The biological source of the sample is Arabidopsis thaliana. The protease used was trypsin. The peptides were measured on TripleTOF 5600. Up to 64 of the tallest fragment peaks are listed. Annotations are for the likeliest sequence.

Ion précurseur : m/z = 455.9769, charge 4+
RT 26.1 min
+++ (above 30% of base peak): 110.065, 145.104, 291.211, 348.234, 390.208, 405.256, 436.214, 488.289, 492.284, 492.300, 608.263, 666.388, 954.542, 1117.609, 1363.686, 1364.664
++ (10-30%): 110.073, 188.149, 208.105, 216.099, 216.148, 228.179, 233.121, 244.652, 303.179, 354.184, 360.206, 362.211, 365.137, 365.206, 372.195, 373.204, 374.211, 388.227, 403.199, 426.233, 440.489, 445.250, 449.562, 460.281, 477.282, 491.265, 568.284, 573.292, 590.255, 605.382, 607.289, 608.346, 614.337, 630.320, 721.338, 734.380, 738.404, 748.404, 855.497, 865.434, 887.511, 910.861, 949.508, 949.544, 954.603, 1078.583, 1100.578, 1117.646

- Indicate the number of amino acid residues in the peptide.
  A total of 14 residues.

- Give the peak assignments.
  291.211 is y1 +K[iTRAQ4plex]; 405.256 is y2 +N; 734.380 is y5 +AEE; 216.148 is b1 +[iTRAQ4plex]-A; 365.137 is b2 +C[Methylthio]; 608.263 is b5 +VSG; 721.338 is b6 +L; 388.227 is y2-NH3; 590.255 is b5-H2O; 188.149 is a1; 436.214 is a3; 110.073 is immonium H

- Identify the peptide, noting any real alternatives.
  [iTRAQ4plex]-AC[Methylthio]VSGLQTHAEENK[iTRAQ4plex] (99%)